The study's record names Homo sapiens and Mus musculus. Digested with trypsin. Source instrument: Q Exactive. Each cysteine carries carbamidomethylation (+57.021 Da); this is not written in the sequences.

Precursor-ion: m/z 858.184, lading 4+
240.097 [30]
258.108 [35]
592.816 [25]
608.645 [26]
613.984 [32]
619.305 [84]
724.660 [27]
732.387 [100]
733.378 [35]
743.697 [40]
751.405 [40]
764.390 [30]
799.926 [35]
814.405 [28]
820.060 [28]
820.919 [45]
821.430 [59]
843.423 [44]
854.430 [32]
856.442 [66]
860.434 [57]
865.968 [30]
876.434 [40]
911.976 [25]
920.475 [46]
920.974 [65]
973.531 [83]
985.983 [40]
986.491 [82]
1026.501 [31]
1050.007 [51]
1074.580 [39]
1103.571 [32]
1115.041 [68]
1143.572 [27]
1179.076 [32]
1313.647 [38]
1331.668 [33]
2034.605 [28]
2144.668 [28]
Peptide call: ELEHSRYAKDALNLAQMQEQTLQLEQQSK
Confidence: 0.90
Elemental formula: C145H237N43O51S
Calculated mass: 3428.6994 Da
Share of listed intensity explained: 60%
Backbone bonds with an ion: 11 of 28
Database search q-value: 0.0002
Interpreted peaks: y6 = 732.387 | y5 = 619.305 | y8 = 973.531 | b17^2 isotope = 986.491 | b15^2 = 856.442 | b16^2 isotope = 920.974 | y7 = 860.434 | b18^2 = 1050.007 | b16^2 = 920.475 | b14^2 = 820.919 | y7-NH3 = 843.423 | b17^2 = 985.983 | y9 = 1074.580 | y11-H2O = 1313.647 | int(QE) = 258.108 | y11 = 1331.668 | b16^3 = 613.984 | int(QE-H2O) = 240.097 | b13^2 = 764.390 | y10-H2O^2 = 592.816